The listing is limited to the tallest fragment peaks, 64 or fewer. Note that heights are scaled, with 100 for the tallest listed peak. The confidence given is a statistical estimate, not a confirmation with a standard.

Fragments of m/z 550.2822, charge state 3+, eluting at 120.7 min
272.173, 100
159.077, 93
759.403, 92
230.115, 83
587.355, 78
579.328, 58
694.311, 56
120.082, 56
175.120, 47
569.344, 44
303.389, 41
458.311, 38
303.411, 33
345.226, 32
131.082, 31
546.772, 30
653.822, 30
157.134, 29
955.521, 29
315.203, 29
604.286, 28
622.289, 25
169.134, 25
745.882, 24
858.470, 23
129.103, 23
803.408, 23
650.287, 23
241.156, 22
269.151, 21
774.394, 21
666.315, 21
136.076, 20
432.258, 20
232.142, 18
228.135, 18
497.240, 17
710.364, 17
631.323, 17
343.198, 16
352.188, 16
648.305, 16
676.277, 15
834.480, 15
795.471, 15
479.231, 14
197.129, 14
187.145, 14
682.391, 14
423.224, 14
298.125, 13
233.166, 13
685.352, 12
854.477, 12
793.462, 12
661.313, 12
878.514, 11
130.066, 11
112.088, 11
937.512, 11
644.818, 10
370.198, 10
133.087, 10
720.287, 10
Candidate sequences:
- TGAIVDVPVGDELLGR with a calcium ion in place of two protons (+37.947 Da); the site is not settled (90%)
Ion assignments:
112.088,immonium R-NH3
131.082,a(2)
159.077,b(2)
169.134,int. VP-CO
175.120,y(1)
197.129,int. VP
230.115,b(3)
232.142,y(2)
315.203,a(4)
343.198,b(4)
345.226,y(3)
458.311,y(4)
569.344,y(5)-H2O
587.355,y(5)
604.286,y(11) 2+
644.818,y(12)-H2O 2+
653.822,y(12) 2+
666.315,a(7)
685.352,y(6)-NH3
694.311,b(7)
710.364,y(13) 2+
745.882,y(14) 2+
759.403,y(7)
774.394,y(15) 2+
858.470,y(8)
937.512,y(9)-H2O
955.521,y(9)

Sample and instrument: Organism: Drosophila melanogaster. Digest: trypsin. Fragment ions were generated by HCD.